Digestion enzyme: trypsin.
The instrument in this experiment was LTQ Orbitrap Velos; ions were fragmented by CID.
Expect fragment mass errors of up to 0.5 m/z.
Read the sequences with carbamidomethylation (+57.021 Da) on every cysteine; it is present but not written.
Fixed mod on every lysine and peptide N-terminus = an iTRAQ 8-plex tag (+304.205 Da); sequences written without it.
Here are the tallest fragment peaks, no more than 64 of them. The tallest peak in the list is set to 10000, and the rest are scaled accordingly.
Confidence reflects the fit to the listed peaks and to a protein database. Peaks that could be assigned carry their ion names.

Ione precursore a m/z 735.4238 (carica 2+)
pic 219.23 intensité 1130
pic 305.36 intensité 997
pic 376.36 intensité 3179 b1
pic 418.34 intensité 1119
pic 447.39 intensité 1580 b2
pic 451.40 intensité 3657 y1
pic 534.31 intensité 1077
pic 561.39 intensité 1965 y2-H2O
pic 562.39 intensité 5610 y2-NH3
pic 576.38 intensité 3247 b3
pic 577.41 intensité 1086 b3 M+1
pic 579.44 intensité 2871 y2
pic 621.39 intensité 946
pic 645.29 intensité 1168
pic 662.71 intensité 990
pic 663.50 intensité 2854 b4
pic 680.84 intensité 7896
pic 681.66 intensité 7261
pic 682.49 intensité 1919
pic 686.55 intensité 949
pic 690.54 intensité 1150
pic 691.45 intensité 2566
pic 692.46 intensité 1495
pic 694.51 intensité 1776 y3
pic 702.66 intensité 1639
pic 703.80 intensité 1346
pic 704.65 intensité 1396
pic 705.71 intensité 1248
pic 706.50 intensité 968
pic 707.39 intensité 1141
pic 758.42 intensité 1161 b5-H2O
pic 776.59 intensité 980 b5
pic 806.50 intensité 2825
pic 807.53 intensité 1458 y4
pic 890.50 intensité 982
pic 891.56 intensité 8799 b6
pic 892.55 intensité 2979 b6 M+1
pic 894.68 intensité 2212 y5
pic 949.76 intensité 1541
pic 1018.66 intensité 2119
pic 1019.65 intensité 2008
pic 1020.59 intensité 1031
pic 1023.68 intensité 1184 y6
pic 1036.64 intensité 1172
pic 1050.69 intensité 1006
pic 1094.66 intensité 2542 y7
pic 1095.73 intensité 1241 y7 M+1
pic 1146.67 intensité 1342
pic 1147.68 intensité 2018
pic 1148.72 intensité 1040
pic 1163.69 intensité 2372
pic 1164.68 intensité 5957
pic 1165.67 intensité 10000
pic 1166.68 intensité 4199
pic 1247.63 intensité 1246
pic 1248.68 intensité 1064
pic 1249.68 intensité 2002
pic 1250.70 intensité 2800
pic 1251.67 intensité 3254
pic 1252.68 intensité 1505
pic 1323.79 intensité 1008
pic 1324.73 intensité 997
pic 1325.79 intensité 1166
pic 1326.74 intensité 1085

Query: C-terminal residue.
Lysine (K).

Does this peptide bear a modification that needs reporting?
The answer is no.

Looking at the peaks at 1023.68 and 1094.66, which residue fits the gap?
The gap is 70.98, which matches alanine (A), residue mass 71.04.

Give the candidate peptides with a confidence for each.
{"AAESIDQK": "99%"}

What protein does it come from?
Formin-binding protein 1 (Fnbp1, Q8R511, Rattus norvegicus), residues 255 to 262.